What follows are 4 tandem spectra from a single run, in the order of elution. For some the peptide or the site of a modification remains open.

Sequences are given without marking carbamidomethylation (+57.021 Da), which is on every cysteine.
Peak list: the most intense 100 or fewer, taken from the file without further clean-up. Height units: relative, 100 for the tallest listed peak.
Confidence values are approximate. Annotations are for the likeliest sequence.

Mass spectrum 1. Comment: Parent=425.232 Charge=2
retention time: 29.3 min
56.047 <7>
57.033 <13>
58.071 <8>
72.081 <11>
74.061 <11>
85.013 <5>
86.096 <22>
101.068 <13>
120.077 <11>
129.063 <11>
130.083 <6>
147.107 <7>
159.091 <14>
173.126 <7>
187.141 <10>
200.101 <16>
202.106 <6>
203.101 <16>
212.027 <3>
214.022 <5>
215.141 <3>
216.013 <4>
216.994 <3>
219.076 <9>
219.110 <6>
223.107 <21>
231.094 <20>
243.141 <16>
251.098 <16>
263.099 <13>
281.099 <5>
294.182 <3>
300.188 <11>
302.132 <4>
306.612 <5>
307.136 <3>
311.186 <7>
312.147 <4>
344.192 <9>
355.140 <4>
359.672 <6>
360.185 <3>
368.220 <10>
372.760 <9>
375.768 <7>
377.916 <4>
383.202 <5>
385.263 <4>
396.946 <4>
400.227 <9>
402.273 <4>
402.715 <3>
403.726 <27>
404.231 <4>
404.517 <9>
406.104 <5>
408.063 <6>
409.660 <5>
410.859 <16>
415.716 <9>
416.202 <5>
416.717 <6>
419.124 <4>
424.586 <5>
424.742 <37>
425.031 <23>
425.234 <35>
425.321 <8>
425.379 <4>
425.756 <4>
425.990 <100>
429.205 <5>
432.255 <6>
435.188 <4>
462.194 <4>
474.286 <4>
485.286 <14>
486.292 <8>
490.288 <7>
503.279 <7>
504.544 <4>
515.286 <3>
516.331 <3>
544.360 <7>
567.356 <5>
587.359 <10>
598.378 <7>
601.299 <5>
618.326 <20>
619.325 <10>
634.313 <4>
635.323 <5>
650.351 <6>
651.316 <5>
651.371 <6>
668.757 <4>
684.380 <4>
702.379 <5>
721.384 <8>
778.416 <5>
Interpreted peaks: 86.10 -> L/I immonium | 263.10 -> b2 | 294.18 -> y5++ | 516.33 -> y4 | 587.36 -> y5 | 684.38 -> y6-H2O | 702.38 -> y6
Proposed peptides:
- FDAGK[Carbamyl]LR	35%

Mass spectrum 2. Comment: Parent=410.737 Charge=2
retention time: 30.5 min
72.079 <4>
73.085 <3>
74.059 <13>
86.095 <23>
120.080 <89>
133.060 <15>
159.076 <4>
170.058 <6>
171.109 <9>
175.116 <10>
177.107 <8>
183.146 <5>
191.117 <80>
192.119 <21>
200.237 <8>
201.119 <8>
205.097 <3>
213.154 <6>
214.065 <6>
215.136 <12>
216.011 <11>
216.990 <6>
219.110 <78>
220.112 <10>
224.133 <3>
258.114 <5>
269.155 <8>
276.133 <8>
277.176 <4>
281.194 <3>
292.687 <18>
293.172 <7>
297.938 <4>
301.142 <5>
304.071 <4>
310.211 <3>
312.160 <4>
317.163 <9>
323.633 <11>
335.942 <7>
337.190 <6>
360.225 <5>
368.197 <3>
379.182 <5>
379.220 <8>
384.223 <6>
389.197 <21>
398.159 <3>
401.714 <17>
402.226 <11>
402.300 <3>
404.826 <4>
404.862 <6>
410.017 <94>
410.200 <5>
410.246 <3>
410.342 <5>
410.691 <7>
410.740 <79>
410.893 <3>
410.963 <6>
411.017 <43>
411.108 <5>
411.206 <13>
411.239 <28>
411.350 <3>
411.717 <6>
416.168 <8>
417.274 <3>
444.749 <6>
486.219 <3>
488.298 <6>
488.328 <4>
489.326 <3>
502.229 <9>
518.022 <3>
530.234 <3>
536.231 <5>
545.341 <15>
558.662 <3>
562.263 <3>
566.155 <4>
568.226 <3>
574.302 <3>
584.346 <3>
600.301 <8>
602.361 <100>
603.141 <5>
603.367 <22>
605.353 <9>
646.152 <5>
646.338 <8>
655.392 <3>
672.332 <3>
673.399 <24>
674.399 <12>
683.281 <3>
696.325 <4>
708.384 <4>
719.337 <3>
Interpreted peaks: 72.08 -> V immonium | 74.06 -> T immonium | 86.10 -> L/I immonium | 120.08 -> F immonium | 159.08 -> internal GT | 175.12 -> y1 | 191.12 -> a2 | 192.12 -> a2 iso1 | 219.11 -> b2 | 220.11 -> b2 iso1 | 276.13 -> b3 | 293.17 -> y6-NH3++ | 402.23 -> precursor-NH3++ | 410.74 -> precursor++ | 488.33 -> y4 | 545.34 -> y5 | 584.35 -> y6-H2O | 602.36 -> y6 | 603.37 -> y6 iso1 | 655.39 -> y7-H2O | 673.40 -> y7 | 674.40 -> y7 iso1
Proposed peptides:
- FAGGTVLR	95%
Matched intensity: 50% | Bonds covered: 5 of 7 | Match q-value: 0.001

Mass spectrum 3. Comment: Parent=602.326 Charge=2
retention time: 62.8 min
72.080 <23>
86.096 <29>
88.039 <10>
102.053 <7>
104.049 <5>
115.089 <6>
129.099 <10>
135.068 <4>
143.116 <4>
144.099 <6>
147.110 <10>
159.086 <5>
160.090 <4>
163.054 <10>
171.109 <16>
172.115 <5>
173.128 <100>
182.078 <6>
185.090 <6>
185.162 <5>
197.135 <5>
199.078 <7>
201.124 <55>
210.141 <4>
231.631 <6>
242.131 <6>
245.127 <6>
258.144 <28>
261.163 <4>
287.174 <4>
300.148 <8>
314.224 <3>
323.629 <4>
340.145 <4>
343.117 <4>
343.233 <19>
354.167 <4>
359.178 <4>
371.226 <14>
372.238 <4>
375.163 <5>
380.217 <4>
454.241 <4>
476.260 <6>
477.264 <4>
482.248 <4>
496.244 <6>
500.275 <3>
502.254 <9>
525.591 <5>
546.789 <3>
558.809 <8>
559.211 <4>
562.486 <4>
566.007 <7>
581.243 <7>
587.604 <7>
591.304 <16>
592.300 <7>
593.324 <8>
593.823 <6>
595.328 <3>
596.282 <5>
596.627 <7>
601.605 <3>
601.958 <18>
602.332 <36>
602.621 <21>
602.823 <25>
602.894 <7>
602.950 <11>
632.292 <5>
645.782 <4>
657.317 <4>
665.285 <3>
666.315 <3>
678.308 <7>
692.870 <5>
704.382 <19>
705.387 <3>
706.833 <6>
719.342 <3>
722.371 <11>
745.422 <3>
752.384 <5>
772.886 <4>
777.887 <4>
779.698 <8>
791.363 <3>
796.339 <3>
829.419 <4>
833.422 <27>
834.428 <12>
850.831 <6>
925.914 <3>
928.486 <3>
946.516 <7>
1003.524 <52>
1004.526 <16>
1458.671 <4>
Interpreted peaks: 86.10 -> L/I immonium | 88.04 -> D immonium | 102.05 -> E immonium | 147.11 -> y1 | 173.13 -> a2 | 201.12 -> b2 | 258.14 -> b3 | 343.23 -> a4 | 371.23 -> b4 | 500.28 -> b5 | 558.81 -> y10++ | 591.30 -> y5 | 593.32 -> precursor-H2O++ | 593.82 -> precursor-H2O++ iso1 | 704.38 -> y6 | 705.39 -> y6 iso1 | 833.42 -> y7 | 834.43 -> y7 iso1 | 928.49 -> b9 | 946.52 -> y8 | 1003.52 -> y9 | 1004.53 -> y9 iso1
Proposed peptides:
- SLGLELDLSEK	99%
Matched intensity: 47% | Bonds covered: 8 of 10 | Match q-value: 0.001

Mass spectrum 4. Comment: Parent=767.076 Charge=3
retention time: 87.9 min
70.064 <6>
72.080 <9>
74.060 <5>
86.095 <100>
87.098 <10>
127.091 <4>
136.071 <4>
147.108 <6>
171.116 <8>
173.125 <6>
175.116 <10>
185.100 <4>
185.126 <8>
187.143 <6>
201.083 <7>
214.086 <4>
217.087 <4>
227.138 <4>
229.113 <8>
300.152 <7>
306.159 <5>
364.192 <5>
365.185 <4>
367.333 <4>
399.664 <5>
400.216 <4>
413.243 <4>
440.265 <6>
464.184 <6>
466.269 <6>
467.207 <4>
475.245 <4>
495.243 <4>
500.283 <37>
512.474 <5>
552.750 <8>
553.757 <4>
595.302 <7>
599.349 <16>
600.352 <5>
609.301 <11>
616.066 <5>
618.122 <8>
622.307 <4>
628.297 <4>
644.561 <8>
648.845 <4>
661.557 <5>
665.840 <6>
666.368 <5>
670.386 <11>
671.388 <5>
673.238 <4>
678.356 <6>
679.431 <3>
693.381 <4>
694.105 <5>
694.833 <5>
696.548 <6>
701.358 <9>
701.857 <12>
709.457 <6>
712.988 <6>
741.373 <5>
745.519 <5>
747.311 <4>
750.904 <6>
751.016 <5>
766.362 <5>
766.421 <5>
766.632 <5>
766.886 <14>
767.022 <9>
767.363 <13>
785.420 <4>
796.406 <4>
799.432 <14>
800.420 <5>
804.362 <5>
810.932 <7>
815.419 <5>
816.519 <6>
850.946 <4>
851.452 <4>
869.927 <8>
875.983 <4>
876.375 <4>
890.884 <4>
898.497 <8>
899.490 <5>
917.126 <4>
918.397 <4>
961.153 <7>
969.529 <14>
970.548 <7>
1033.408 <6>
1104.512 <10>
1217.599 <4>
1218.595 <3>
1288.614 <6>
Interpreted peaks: 70.06 -> P immonium | 72.08 -> V immonium | 74.06 -> T immonium | 86.10 -> L/I immonium | 87.10 -> L/I immonium iso1 | 175.12 -> y1 | 185.13 -> internal IA | 300.15 -> internal AVE | 400.22 -> y7++ | 495.24 -> b9++ | 500.28 -> y4 | 552.75 -> b10++ | 599.35 -> y5 | 600.35 -> y5 iso1 | 609.30 -> b11++ | 665.84 -> b12++ | 670.39 -> y6 | 671.39 -> y6 iso1 | 701.36 -> b13++ | 701.86 -> b13++ iso1 | 741.37 -> b7 | 750.90 -> b14++ | 799.43 -> y7 | 815.42 -> b15++ | 850.95 -> b16++ | 851.45 -> b16++ iso1 | 898.50 -> y8 | 969.53 -> y9 | 1104.51 -> b10 | 1217.60 -> b11 | 1218.60 -> b11 iso1
Proposed peptides:
- AFIHANSFTDIIAVEAVPLDR	99%
Matched intensity: 49% | Bonds covered: 11 of 20 | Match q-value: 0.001

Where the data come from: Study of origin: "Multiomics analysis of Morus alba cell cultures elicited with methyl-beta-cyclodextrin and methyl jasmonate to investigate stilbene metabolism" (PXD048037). Species of origin: Morus alba. Recorded for this sample: material: suspension culture cells; extract: total protein, phenol extraction, tryptic digest. Proteolysis was carried out with trypsin. These are CID spectra acquired on 6550 iFunnel Q-TOF LC/MS.